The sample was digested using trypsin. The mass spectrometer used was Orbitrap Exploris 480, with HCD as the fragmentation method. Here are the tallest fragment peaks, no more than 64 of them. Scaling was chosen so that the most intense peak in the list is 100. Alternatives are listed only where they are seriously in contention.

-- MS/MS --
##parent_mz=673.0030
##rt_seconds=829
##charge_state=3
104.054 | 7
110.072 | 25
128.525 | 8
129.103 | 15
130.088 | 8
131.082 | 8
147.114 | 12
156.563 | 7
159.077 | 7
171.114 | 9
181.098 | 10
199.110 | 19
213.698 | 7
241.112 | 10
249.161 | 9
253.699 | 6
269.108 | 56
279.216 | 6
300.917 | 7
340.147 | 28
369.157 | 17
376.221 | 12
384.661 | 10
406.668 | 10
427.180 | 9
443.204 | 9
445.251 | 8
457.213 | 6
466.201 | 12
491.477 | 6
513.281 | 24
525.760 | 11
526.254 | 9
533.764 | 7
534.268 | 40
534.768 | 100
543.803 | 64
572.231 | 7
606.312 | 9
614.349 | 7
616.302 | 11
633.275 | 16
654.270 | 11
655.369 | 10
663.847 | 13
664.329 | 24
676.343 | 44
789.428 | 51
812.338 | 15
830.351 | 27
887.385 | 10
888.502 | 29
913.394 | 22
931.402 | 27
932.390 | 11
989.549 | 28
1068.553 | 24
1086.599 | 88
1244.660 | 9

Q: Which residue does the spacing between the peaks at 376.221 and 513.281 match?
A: Gap: 137.060 | Match: histidine (H) | Residue mass: 137.059

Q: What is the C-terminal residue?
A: Residue: lysine (K).

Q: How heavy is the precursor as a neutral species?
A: 2015.987 Da, found by subtracting 1.00728 from the m/z and multiplying the difference by 3.

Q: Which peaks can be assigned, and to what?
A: 104.054 [M immonium], 110.072 [H immonium], 129.103 [y_1-H2O], 130.088 [y_1-NH3], 131.082 [internal-AS-CO], 147.114 [y_1], 159.077 [internal-AS], 171.114 [internal-TP-CO], 181.098 [internal-TP-H2O], 199.110 [internal-TP], 241.112 [a_2], 269.108 [b_2], 340.147 [b_3], 376.221 [y_3], 406.668 [b_9-H2O²⁺], 427.180 [b_4], 466.201 [b_10²⁺], 513.281 [y_4], 543.803 [y_9²⁺], 654.270 [b_7-H2O], 676.343 [y_5], 789.428 [y_6], 812.338 [b_9-H2O], 830.351 [b_9], 888.502 [y_7], 913.394 [b_10-H2O], 931.402 [b_10], 989.549 [y_8], 1086.599 [y_9], 1244.660 [y_11]

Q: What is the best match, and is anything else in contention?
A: MHASSGTTGTPTVIYHTQK
Certainty: firm

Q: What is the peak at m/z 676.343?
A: m/z 676.343: y_5, the last 5 residues (YHTQK), charge 1+.

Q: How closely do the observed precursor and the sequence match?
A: Calculated m/z: 672.9984; error: +6.8 ppm.

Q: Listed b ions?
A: b2, b3, b4, b9 and b10.

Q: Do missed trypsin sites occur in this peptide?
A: The peptide contains none.